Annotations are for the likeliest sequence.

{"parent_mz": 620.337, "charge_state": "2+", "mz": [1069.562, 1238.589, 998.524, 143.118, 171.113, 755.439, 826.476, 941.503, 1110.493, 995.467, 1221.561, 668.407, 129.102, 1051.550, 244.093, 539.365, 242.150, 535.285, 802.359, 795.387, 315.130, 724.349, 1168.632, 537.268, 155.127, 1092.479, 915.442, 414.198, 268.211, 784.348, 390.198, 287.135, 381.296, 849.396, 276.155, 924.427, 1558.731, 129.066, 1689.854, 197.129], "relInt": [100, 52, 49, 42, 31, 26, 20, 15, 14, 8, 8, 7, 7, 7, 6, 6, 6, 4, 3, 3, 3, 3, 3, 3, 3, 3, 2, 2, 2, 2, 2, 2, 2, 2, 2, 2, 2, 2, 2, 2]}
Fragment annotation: 155.13 y1 | 268.21 y2 | 381.30 y3 | 539.37 y5 | 668.41 y6 | 755.44 y7 | 826.48 y8 | 941.50 y9 | 998.52 y10 | 1069.56 y11 | 535.29 y11++ | 1168.63 y12 | 171.11 b2 | 242.15 b3 | 414.20 b5 | 1051.55 y11-H2O | 143.12 a2 | 129.07 internal AG | 244.09 internal AGD | 315.13 internal AGDA
First choice: AVAGDASESALLK[Label:13C(6)15N(2)] - very strong, 99%
PTMs: a heavy SILAC label on K13
Chemical formula: C46[13C]6H90N12[15N]2O20
Share of listed intensity explained: 73%
Protein's organism: Homo sapiens
Measured neutral mass: 1238.659 Da
Order taken from the database: S9-A10

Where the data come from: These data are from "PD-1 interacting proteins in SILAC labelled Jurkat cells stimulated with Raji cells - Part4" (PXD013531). Material from Homo sapiens was analysed. The sample: strain: Jurkat T cells with heavy-labelled Raji B cells; material: PD-1-OST affinity-purified complexes from cell lysate; extract: Strep-Tactin affinity purification. Proteins were proteolysed with trypsin. MS used: Orbitrap Fusion Lumos. Peaks come from MaxQuant's processed lists, in which most multiply charged fragments are given as 1+.